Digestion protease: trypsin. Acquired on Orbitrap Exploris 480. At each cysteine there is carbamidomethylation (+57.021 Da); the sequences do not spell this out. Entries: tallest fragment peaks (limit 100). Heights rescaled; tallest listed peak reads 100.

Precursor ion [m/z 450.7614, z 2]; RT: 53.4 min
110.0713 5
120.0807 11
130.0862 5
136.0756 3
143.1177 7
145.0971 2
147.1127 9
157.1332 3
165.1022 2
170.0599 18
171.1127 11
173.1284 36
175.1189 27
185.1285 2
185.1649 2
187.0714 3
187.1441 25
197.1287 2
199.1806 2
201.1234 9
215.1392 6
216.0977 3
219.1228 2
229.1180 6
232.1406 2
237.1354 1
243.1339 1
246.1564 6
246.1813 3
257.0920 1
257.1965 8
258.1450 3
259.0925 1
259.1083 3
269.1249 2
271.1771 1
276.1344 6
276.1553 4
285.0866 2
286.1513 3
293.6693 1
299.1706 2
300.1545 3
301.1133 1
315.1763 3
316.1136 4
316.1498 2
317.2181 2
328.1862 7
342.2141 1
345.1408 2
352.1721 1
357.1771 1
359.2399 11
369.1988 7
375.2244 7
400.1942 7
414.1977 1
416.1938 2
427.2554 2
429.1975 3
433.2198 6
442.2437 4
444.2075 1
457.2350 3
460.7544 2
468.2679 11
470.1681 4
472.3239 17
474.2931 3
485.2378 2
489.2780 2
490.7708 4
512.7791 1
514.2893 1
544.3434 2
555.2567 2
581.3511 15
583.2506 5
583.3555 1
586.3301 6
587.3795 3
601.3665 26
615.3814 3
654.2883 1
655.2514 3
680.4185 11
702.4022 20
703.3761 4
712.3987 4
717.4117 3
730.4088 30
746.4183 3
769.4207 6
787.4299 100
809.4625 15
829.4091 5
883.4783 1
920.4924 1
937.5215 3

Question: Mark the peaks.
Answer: 143.12 (a2), 171.11 (b2), 175.12 (y1), 246.16 (y2), 300.15 (b3), 316.11 (internal GEE), 342.21 (y3-NH3), 359.24 (y3), 427.26 (internal ELLA), 429.20 (b4), 442.24 (p-NH3++), 472.32 (y4), 583.36 (y5-H2O), 601.37 (y5), 712.40 (y6-H2O), 730.41 (y6), 769.42 (y7-H2O), 787.43 (y7)

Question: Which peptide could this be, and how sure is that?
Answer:
* LGEELLAR 99%
Probable second peptide in the scan: TLLSQEVIVHGR [z=3] - 215.14 (b2), 232.14 (y2), 369.20 (y3), 468.27 (y4), 581.35 (y5), 680.42 (y6), 809.46 (y7), 937.52 (y8)